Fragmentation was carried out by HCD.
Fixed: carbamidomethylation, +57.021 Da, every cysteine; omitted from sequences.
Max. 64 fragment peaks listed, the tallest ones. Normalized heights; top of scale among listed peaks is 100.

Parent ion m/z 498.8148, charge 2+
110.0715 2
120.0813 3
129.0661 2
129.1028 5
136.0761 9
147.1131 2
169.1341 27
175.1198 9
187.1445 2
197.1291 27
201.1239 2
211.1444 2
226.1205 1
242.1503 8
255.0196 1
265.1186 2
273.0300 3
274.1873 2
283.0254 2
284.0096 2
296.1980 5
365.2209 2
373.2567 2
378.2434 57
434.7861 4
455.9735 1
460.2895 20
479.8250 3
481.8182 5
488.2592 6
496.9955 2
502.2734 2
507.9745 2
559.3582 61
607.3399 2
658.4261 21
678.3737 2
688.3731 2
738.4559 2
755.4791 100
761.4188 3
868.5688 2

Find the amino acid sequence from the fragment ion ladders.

Neutral precursor mass: 995.615 Da, from m/z 498.8148 at charge 2+.

y ladder, read from the C-terminal end, beginning with water plus a proton (19.018):
y1 175.1198: +156.1020 = R
y2 274.1873: +99.0675 = V
y3 373.2567: +99.0694 = V
y4 460.2895: +87.0328 = S
y5 559.3582: +99.0687 = V
y6 658.4261: +99.0679 = V
y7 755.4791: +97.0530 = P
y8 868.5688: +113.0897 = L/I
Last y ion to MH+: 128.05 = possibly Q, or A + G

b-ion series, N-terminus onward, starting at 1.007 (a proton):
b(n) 129.0661: +128.0588 = possibly Q, or A + G
b(n) 242.1503: +113.0842 = L/I

So far the sequence reads {128.0588}LPVVSVVR, with masses in place of the unread parts. Mass does not tell L from I, so L stands for either.

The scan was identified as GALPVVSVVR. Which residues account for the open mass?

- GA: calculated 128.059, observed 128.0588
Peptide mass: 995.613 Da (calculated).

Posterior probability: 0.99
Fragment ions: 755.48 is y7+ | 559.36 is y5+ | 378.24 is y7++ | 169.13 is int(PV-CO) | 197.13 is int(PV) | 658.43 is y6+ | 460.29 is y4+ | 175.12 is y1+ | 242.15 is b3+ | 296.20 is int(PVV) | 434.79 is y8++ | 373.26 is y3+ | 129.07 is b2+ | 211.14 is int(LP) | 868.57 is y8+ | 274.19 is y2+ | 738.46 is y7-NH3+